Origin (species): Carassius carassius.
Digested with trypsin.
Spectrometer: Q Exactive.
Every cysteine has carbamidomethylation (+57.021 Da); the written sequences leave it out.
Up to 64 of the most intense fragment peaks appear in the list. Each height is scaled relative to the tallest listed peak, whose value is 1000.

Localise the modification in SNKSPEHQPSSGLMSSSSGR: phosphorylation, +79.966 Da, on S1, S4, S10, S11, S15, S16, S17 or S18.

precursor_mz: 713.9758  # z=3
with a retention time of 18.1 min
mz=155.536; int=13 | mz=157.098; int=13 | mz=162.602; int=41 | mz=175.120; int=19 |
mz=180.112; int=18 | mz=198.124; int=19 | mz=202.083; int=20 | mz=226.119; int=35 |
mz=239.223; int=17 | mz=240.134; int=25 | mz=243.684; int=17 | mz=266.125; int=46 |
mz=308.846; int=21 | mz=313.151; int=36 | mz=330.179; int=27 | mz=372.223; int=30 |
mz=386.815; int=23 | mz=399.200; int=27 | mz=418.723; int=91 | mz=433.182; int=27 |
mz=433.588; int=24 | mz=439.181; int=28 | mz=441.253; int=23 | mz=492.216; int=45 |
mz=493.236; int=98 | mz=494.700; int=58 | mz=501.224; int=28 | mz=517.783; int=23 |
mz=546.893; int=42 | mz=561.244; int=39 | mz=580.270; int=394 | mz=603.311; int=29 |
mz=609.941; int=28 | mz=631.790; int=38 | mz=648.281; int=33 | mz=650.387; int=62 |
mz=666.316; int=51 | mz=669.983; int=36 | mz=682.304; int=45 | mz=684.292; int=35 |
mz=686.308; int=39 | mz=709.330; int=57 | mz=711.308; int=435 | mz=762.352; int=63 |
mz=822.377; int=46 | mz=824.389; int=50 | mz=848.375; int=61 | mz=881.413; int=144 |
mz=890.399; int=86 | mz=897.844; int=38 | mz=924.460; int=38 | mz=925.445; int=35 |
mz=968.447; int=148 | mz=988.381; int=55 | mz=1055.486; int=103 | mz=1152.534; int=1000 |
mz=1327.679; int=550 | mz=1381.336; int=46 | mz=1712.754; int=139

S4 is the modified position, so the peptide reads SNKS[Phospho]PEHQPSSGLMSSSSGR. Placement on S4 fits b2 at 202.083 and b3 at 330.179; placement on S1 does not. Supporting ion data: b8 2+ at 494.700, y11 at 1055.486 and y12 at 1152.534. Fit: S4, not S10. It is S4, and not S11, that fits y10 at 968.447, y11 at 1055.486 and y12 at 1152.534.

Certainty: 99%
Explained peaks:
m/z 175.120: y1
m/z 198.124: int(QP-CO)
m/z 202.083: b2
m/z 226.119: int(QP)
m/z 266.125: int(HQ)
m/z 313.151: b3-NH3
m/z 330.179: b3
m/z 399.200: b4-H3PO4
m/z 493.236: y5
m/z 494.700: b8 2+
m/z 580.270: y6
m/z 631.790: y13-H2O 2+
m/z 666.316: b13-H3PO4 2+
m/z 709.330: y14 2+
m/z 711.308: y7
m/z 762.352: b7-H3PO4
m/z 822.377: y16 2+
m/z 824.389: y8
m/z 881.413: y9
m/z 890.399: b8-H3PO4
m/z 968.447: y10
m/z 988.381: b8
m/z 1055.486: y11
m/z 1152.534: y12
m/z 1712.754: y17-H3PO4